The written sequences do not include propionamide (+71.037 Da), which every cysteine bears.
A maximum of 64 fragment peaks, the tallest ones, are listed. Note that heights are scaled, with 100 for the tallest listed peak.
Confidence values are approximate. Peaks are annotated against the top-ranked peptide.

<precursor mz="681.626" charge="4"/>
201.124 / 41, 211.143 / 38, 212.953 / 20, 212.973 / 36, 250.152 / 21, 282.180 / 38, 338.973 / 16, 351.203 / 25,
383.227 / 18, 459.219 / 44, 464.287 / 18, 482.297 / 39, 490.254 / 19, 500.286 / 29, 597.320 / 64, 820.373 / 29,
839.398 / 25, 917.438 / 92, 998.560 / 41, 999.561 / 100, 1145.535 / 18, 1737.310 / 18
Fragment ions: 490.254: y4; 820.373: y7 +SGW; 917.438: y8 +P; 459.219: y8++; 1145.535: y10 +DI; 201.124: b2 +SI; 383.227: b4-H2O; 482.297: b5-H2O; 282.180: internal PIA; 597.320: internal PIASID
Candidate sequences:
- SILSVLNGLTVPIASIDIPSGWDVEK	uncertain, 60%

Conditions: The origin of the sample is Bos taurus. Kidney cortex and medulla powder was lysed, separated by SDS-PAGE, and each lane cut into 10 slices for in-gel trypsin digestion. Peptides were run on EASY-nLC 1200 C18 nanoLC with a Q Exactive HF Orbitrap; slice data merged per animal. Sample details: strain: German Holstein; material: kidney cortex and medulla; medium: total mixed ration, 15% crude protein. Protease for the digest: trypsin. MS instrument: Q Exactive HF.